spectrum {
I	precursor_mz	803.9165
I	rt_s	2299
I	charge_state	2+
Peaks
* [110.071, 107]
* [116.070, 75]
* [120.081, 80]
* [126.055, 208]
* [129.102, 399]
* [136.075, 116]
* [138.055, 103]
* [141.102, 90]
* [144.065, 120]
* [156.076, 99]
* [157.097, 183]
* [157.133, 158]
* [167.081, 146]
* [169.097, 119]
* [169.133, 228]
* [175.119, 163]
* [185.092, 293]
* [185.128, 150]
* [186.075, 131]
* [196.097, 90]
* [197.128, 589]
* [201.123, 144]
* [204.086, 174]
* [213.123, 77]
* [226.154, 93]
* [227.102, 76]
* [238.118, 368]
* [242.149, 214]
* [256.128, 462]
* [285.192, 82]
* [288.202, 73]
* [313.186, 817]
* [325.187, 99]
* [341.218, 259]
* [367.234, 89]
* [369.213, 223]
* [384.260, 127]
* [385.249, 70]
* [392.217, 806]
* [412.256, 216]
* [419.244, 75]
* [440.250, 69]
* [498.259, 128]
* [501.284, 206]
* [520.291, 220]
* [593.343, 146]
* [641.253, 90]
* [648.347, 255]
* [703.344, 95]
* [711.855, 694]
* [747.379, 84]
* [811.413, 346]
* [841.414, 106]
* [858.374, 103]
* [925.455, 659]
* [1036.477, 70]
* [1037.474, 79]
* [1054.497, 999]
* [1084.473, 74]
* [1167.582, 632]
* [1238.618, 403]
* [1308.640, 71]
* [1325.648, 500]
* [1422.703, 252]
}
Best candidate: LAPSALENYQTMLR
Match probability: 99%
PTMs: none; Molecular formula: C70H115N19O22S; Calculated mass: 1605.8185 Da; Share of listed intensity explained: 59%; Bonds covered: 13 of 13; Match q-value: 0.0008; Protein match: Allergen Cr-PI (LOC103514781, A0A1S4EI64); Residues whose order the peaks leave open: none
Interpreted peaks:
136.075,imm(Y)
141.102,int AP-CO
157.097,int PS-CO
157.133,a2
167.081,int PS-H2O
169.097,int AP
175.119,y1
185.092,int PS
185.128,b2
238.118,int APS-H2O
256.128,int APS
288.202,y2
341.218,a4
369.213,b4
412.256,a5
419.244,y3
440.250,b5
498.259,int PSALE
520.291,y4
648.347,y5
703.344,y12-NH3++
711.855,y12++
747.379,y13++
811.413,y6
925.455,y7
1036.477,y8-H2O
1037.474,y8-NH3
1054.497,y8
1167.582,y9
1238.618,y10
1325.648,y11
1422.703,y12

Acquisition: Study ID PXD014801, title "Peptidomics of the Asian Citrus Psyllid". organism=Diaphorina citri. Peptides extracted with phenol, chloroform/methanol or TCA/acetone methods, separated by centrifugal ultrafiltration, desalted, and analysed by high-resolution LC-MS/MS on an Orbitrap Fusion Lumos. Protease: none. The experiment used Orbitrap Fusion Lumos as its mass spectrometer.